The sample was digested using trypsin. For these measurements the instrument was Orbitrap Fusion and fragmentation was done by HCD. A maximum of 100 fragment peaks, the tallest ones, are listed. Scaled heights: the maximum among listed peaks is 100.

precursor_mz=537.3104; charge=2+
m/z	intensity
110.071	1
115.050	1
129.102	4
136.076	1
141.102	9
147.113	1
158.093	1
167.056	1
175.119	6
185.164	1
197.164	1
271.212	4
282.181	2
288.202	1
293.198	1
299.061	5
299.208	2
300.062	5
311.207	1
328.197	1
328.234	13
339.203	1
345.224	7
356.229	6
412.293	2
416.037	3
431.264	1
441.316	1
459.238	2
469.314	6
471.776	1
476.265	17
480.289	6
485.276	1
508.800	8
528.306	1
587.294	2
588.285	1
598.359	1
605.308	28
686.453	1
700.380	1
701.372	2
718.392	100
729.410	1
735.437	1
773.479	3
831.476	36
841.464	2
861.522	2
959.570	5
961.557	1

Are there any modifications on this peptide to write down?
Yes, a diglycine remnant of ubiquitin on K1.

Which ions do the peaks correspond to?
175.119 (y1), 288.202 (y2), 345.224 (y3), 476.265 (y4), 605.308 (y5), 718.392 (y6), 831.476 (y7), 356.229 (b2), 469.314 (b3), 598.359 (b4), 158.093 (y1-NH3), 328.197 (y3-NH3), 459.238 (y4-NH3), 587.294 (y5-H2O), 588.285 (y5-NH3), 700.380 (y6-H2O), 701.372 (y6-NH3), 339.203 (b2-NH3), 328.234 (a2), 441.316 (a3), 528.306 (precursor-H2O(2+))

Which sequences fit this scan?
K(+114.04)LLEMGLR, probability 99%

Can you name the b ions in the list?
b2, b3 and b4.

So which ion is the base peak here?
m/z 718.392 is assigned as y6, that is, the last 6 residues (LEMGLR), charge 1+.

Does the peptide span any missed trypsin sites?
Missed sites: 0.